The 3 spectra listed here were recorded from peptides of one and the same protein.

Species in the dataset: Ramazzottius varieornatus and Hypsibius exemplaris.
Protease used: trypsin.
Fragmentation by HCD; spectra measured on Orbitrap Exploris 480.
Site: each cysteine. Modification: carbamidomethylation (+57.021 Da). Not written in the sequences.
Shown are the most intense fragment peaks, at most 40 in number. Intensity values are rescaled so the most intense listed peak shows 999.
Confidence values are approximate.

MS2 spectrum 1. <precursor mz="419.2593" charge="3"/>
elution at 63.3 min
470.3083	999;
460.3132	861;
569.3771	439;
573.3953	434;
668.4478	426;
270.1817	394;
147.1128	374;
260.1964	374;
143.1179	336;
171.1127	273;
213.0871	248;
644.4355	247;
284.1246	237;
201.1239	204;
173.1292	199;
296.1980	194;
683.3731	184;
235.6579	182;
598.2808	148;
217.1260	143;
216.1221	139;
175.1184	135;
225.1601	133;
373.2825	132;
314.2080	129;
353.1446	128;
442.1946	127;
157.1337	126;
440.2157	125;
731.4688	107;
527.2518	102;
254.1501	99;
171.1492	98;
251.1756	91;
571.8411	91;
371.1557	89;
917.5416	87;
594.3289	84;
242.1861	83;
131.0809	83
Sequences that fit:
- IKPDASAISLIK, 0.99
Fragment matches:
470.3083	999 unknown;
460.3132	861 y4;
569.3771	439 unknown;
573.3953	434 y5;
668.4478	426 unknown;
270.1817	394 unknown;
147.1128	374 y1;
260.1964	374 y2;
143.1179	336 unknown;
171.1127	273 unknown;
213.0871	248 unknown;
644.4355	247 y6;
284.1246	237 internal-PDA;
201.1239	204 unknown;
173.1292	199 unknown;
296.1980	194 unknown;
683.3731	184 b7;
235.6579	182 unknown;
598.2808	148 unknown;
217.1260	143 unknown;
216.1221	139 unknown;
175.1184	135 unknown;
225.1601	133 b2-NH3;
373.2825	132 y3;
314.2080	129 y6-NH3++;
353.1446	128 unknown;
442.1946	127 internal-PDASA;
157.1337	126 unknown;
440.2157	125 unknown;
731.4688	107 y7;
527.2518	102 unknown;
254.1501	99 b5-H2O++;
171.1492	98 unknown;
251.1756	91 unknown;
571.8411	91 y11++;
371.1557	89 internal-PDAS;
917.5416	87 y9;
594.3289	84 b6-H2O;
242.1861	83 b2;
131.0809	83 unknown

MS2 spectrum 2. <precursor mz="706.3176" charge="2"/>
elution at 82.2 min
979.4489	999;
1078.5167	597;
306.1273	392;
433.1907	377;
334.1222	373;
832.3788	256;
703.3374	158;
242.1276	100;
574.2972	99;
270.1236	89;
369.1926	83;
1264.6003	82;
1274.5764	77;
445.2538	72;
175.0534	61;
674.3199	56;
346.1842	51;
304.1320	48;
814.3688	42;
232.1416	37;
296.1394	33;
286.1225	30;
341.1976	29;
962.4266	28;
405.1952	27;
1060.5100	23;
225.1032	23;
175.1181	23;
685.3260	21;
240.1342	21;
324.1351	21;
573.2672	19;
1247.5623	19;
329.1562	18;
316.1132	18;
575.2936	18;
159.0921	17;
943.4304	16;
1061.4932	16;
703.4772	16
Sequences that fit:
- M(ox)WVFEEEVNGR, 0.99
Fragment matches:
979.4489	999 y8;
1078.5167	597 y9;
306.1273	392 a2;
433.1907	377 b3;
334.1222	373 b2;
832.3788	256 y7;
703.3374	158 y6;
242.1276	100 unknown;
574.2972	99 y5;
270.1236	89 b2-CH4SO;
369.1926	83 b3-CH4SO;
1264.6003	82 y10;
1274.5764	77 unknown;
445.2538	72 y4;
175.0534	61 unknown;
674.3199	56 p-CH4SO++;
346.1842	51 y3;
304.1320	48 unknown;
814.3688	42 y7-H2O;
232.1416	37 y2;
296.1394	33 unknown;
286.1225	30 unknown;
341.1976	29 unknown;
962.4266	28 y8-NH3;
405.1952	27 a3;
1060.5100	23 y9-H2O;
225.1032	23 unknown;
175.1181	23 y1;
685.3260	21 y6-H2O;
240.1342	21 unknown;
324.1351	21 unknown;
573.2672	19 unknown;
1247.5623	19 y10-NH3;
329.1562	18 y3-NH3;
316.1132	18 b2-H2O;
575.2936	18 unknown;
159.0921	17 immonium W;
943.4304	16 unknown;
1061.4932	16 y9-NH3;
703.4772	16 unknown

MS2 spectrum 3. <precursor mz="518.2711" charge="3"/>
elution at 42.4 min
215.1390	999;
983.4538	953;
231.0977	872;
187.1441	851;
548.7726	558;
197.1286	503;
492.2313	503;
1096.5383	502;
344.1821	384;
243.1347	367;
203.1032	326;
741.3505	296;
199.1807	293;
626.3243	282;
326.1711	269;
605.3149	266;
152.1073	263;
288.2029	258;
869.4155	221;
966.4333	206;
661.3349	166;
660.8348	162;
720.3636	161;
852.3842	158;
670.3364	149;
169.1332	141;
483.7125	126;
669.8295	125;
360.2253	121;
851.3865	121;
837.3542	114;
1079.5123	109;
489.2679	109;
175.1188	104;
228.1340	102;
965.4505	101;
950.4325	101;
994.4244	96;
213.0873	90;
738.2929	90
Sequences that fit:
- LTEIINQDHENVK, 0.99
Fragment matches:
215.1390	999 b2;
983.4538	953 y8;
231.0977	872 internal-TE;
187.1441	851 a2;
548.7726	558 y9++;
197.1286	503 b2-H2O;
492.2313	503 y8++;
1096.5383	502 y9;
344.1821	384 b3;
243.1347	367 internal-EI;
203.1032	326 internal-TE-CO;
741.3505	296 y6;
199.1807	293 unknown;
626.3243	282 y5;
326.1711	269 b3-H2O;
605.3149	266 y10++;
152.1073	263 unknown;
288.2029	258 unknown;
869.4155	221 y7;
966.4333	206 y8-NH3;
661.3349	166 y11-H2O++ isotope;
660.8348	162 y11-H2O++;
720.3636	161 y12++;
852.3842	158 y7-NH3;
670.3364	149 y11++ isotope;
169.1332	141 unknown;
483.7125	126 y8-NH3++;
669.8295	125 y11++;
360.2253	121 y3;
851.3865	121 unknown;
837.3542	114 unknown;
1079.5123	109 y9-NH3;
489.2679	109 y4;
175.1188	104 unknown;
228.1340	102 internal-IN;
965.4505	101 y8-H2O;
950.4325	101 unknown;
994.4244	96 unknown;
213.0873	90 internal-TE-H2O;
738.2929	90 unknown

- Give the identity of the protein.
  Glycerol-3-phosphate dehydrogenase [NAD(+)] (RvY_17629-1, A0A1D1W2T2, Ramazzottius varieornatus).

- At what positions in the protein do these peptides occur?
  MWVFEEEVNGR (46-56), LTEIINQDHENVK (58-70), IKPDASAISLIK (117-128).

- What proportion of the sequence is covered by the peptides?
  10% coverage, from 36 of 367 residues.